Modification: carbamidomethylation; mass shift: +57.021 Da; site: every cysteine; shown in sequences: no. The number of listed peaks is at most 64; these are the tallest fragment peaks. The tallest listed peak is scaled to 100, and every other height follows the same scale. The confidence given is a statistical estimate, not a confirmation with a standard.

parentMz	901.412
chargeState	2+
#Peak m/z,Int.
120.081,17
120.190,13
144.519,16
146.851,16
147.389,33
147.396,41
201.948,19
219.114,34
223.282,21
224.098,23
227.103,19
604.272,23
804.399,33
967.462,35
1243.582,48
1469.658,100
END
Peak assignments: y4 = 604.27; y6 +SL = 804.40; y7 +Y = 967.46; y9 +FE = 1243.58; y11 +PE = 1469.66; b2 +FA = 219.11; internal PE = 227.10; F immonium = 120.08
Best hit: FANPEFEYSLYEHR
Est. probability: 0.90
Lower-ranked matches: n/a
Molecular formula: C84H112N20O25
Calculated mass: 1800.8107 Da
Explained intensity: 63%
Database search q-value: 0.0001
Precursor neutral mass: 1800.809 Da

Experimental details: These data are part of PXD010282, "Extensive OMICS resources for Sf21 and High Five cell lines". Organisms in this study: Spodoptera frugiperda and Trichoplusia ni. Peptides were produced with trypsin as the protease. Peaks come from MaxQuant's processed lists, in which most multiply charged fragments are given as 1+.